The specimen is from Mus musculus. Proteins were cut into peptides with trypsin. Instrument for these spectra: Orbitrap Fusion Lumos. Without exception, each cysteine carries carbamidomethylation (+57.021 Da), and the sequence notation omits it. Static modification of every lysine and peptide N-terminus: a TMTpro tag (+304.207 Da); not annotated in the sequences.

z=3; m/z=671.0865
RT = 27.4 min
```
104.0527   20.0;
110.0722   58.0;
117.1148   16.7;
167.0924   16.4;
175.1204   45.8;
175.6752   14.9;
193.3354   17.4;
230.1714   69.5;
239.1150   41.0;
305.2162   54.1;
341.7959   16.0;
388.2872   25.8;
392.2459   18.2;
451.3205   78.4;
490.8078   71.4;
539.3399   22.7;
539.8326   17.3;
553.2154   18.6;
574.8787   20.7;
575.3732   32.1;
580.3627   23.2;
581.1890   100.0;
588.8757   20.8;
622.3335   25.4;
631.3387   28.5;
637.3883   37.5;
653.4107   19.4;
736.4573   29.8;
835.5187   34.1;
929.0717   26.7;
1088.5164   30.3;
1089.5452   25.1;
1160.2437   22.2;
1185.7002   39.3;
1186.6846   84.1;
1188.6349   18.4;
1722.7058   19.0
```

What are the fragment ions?
451.3205 → y_1
580.3627 → y_2
637.3883 → y_3
736.4573 → y_4
835.5187 → y_5
490.8078 → b_3(2+)
539.3399 → b_4(2+)
588.8757 → b_5(2+)
305.2162 → intact tag

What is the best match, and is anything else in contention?
* KENPVVVGEK [high]

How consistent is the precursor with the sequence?
Expected m/z 671.0838; deviation +4.1 ppm.

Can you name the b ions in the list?
b3, b4 and b5.